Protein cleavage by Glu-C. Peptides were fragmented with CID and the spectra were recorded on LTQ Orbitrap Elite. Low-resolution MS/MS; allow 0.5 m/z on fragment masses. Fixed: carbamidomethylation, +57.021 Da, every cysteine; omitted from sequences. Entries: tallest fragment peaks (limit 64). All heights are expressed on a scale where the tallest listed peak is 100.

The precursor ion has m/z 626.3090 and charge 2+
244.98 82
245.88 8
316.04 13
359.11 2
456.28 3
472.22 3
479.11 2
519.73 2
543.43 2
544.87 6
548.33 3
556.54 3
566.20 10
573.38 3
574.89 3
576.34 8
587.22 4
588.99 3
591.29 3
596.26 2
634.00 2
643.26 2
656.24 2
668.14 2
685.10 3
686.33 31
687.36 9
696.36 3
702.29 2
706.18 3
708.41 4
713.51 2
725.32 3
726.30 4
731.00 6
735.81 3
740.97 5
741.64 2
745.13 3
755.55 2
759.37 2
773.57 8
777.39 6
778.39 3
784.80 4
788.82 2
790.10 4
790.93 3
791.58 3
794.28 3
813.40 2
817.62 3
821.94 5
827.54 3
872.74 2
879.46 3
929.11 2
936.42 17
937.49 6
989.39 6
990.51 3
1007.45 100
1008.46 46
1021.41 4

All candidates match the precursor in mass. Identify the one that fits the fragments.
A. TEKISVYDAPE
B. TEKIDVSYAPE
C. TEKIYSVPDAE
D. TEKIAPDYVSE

Final answer: B, TEKIDVSYAPE. Number of matched b and y ions: 7 for A, 12 for B, 3 for C and 5 for D.

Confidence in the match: 99%
Ion assignments: 244.98: y2, 316.04: y3, 359.11: b3, 472.22: b4, 479.11: y4, 566.20: y5, 587.22: b5, 686.33: b6, 687.36: b6 isotope, 936.42: b8, 937.49: b8 isotope, 989.39: b9-H2O, 1007.45: b9, 1008.46: b9 isotope, 1021.41: y9